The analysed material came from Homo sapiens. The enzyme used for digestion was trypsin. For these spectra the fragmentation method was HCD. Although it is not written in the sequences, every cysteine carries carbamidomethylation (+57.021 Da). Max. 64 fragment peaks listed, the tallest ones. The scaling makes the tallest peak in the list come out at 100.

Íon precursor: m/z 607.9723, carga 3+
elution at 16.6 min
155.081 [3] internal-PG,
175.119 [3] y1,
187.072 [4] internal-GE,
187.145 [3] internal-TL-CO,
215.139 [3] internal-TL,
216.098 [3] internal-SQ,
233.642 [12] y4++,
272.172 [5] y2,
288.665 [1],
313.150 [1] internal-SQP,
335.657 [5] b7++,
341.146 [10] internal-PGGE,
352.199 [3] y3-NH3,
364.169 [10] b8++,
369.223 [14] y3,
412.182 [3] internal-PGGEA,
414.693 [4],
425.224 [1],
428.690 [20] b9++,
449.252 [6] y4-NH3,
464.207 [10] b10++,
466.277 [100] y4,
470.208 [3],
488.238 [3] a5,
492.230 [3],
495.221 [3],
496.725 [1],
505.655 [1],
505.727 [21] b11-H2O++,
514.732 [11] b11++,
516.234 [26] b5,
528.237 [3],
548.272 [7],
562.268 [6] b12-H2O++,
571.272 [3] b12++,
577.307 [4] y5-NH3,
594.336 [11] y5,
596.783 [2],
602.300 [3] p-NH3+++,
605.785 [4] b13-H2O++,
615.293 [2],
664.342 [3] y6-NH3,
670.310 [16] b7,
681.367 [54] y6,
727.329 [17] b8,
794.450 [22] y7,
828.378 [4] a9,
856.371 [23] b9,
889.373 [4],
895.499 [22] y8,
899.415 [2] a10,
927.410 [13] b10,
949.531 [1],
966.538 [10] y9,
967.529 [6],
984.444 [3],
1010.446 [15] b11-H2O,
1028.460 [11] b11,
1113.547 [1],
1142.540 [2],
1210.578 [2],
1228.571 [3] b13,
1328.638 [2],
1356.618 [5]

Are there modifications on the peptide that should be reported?
Yes, the peptide carries methylation on R2.

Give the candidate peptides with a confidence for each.
AR(me)GGCPGGEATLSQPPPR
Confidence in the match: 99%

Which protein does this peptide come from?
Transcription factor BTF3 (BTF3, P20290), residues 18 to 35.

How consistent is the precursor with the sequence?
The error is -0.1 ppm, given a calculated m/z of 607.9723.